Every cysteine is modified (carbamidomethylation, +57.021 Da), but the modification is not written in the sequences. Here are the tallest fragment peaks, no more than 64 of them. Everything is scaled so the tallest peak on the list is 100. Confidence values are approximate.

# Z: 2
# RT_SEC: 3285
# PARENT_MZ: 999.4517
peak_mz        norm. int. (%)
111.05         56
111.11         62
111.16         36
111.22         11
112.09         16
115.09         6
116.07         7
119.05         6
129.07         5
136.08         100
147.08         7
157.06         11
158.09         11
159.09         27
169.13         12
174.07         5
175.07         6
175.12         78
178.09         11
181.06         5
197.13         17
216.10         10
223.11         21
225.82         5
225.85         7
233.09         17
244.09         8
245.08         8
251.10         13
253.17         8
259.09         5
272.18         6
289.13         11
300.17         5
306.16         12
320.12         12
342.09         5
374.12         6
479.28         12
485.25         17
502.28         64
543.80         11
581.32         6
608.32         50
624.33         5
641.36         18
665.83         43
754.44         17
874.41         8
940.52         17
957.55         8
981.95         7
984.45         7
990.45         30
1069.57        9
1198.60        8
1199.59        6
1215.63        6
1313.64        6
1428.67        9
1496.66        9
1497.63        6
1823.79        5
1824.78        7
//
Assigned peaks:
- imm. R-NH3, 112.09
- imm. Y, 136.08
- internal SS-CO, 147.08
- internal SS-H2O, 157.06
- y(1)-NH3, 158.09
- imm. W, 159.09
- internal PV-CO, 169.13
- internal SS, 175.07
- y(1), 175.12
- internal PV, 197.13
- internal SQ, 216.10
- a(2), 223.11
- b(2)-H2O, 233.09
- internal QD, 244.09
- internal DE, 245.08
- b(2), 251.10
- internal EE, 259.09
- internal WL-CO, 272.18
- y(2)-NH3, 289.13
- internal WL, 300.17
- y(2), 306.16
- b(3)-H2O, 320.12
- internal DEE, 374.12
- y(4)-NH3, 485.25
- y(4), 502.28
- y(8)^2, 543.80
- y(9)^2, 608.32
- y(5)-NH3, 641.36
- y(10)^2, 665.83
- y(6)-NH3, 754.44
- y(14)^2, 874.41
- y(7)-NH3, 940.52
- y(7), 957.55
- parent-H2O^2, 990.45
- y(8)-NH3, 1069.57
- y(9)-NH3, 1198.60
- y(9), 1215.63
- y(10)-NH3, 1313.64
- b(15), 1823.79
- b(15) isotope, 1824.78
Best candidate: YSSSQDDEEWLRPVMR - near certain, 99%
Formula: C85H128N24O30S
Error: -3.0 ppm
Bond coverage: 8 of 15
Source protein: SWI/SNF complex subunit SMARCC1 (SMARCC1, Q92922)
Location: 209-224
Termini: one end was not made by the enzyme
Residues the ladder does not order: Y1-S2, S3-D6, W10-R12, P13-V14

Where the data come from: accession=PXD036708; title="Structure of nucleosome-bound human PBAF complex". Sample: Homo sapiens. PBAF (expressed in Expi293F cells) mixed 1:1 with acetylated nucleosome plus ADP-BeF3, cross-linked with DSS, acetone precipitated, reduced, alkylated, trypsin digested, C18 desalted; EASY-nLC, Q Exactive DDA, pLink2 analysis. Digestion was done with trypsin. Spectra were acquired by HCD fragmentation; the instrument was Q Exactive.